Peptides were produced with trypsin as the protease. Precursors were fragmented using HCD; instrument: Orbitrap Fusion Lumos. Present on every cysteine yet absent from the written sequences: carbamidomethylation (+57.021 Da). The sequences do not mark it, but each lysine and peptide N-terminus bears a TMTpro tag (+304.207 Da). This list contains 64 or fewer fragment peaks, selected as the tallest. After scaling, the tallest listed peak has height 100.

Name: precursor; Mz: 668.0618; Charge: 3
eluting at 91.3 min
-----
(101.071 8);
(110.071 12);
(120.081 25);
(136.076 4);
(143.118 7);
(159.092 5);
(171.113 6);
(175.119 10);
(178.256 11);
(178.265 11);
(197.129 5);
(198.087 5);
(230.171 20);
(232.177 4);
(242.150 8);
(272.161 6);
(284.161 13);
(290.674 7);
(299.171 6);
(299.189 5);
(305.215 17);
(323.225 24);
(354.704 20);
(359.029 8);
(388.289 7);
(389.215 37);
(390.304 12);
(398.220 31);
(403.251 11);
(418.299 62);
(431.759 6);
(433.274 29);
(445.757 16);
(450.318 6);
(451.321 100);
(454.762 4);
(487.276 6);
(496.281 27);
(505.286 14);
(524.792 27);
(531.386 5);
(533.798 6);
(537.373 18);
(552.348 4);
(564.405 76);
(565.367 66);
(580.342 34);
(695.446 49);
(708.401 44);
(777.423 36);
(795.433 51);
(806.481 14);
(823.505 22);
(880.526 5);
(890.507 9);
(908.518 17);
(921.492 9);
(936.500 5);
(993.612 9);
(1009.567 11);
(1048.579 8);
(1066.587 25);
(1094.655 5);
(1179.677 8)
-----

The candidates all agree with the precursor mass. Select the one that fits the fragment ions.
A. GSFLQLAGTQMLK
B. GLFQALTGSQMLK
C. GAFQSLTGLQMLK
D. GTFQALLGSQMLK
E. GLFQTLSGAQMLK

C: GAFQSLTGLQMLK. Series b and y, matched ions: 5 for A, 5 for B, 14 for C, 5 for D and 5 for E.

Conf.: 0.99
Peaks accounted for: 451.321: y1, 564.405: y2, 795.433: b5, 695.446: y3, 708.401: b4, 777.423: b5-H2O, 580.342: b3, 433.274: b2, 120.081: Imm-F, 1066.587: b8, 823.505: y4, 305.215: cleaved tag, 908.518: b6, 806.481: y4-NH3, 1009.567: b7, 993.612: y6, 890.507: b6-H2O, 1048.579: b8-H2O, 242.150: internal-LQ, 101.071: Imm-Q, 1179.677: b9, 143.118: internal-GL-CO, 171.113: internal-GL, 272.161: internal-LTG, 299.171: internal-GLQ, 880.526: a6, 1094.655: y7, 552.348: a3